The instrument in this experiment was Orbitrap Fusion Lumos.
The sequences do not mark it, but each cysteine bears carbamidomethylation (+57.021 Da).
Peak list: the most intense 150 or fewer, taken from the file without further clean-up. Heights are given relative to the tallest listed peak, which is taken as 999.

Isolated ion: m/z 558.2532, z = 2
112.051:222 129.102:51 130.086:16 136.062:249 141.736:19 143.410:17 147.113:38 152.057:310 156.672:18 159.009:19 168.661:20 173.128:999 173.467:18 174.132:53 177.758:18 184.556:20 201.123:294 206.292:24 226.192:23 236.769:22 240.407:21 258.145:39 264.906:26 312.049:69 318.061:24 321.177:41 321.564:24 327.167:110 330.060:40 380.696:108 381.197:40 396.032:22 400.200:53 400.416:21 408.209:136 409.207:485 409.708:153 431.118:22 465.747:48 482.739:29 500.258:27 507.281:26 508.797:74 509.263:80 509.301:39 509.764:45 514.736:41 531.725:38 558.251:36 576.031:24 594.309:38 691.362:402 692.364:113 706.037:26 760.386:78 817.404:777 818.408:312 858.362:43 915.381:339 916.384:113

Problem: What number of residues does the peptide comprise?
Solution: Peptide length = 11 residues.

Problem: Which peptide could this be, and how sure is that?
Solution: SLGS(ph)PSVSSSK
Match confidence: almost certain

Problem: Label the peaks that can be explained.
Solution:
y1: 147.113
y3: 321.177
y4: 408.209
y5: 507.281
y6: 594.309
y7: 691.362
y8: 858.362
y9: 915.381
y10^2: 514.736
b2: 201.123
b3: 258.145
y1-H2O: 129.102
y1-NH3: 130.086
y8-H3PO4: 760.386
y8-H3PO4^2: 380.696
y9-H3PO4: 817.404
y9-H3PO4^2: 409.207
y10-H3PO4^2: 465.747
b4-H3PO4: 327.167
a2: 173.128
p-H3PO4^2: 509.263
p^2: 558.251
a2 isotope: 174.132
y8-H3PO4^2 isotope: 381.197
y9-H3PO4^2 isotope: 409.708
p-H3PO4^2 isotope: 509.764
y7 isotope: 692.364
y9-H3PO4 isotope: 818.408
y9 isotope: 916.384

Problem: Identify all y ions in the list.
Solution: y1, y3, y4, y5, y6, y7, y8, y9 and y10.

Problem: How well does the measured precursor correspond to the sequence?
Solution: The m/z calculates to 558.2526, so the error is +1.0 ppm.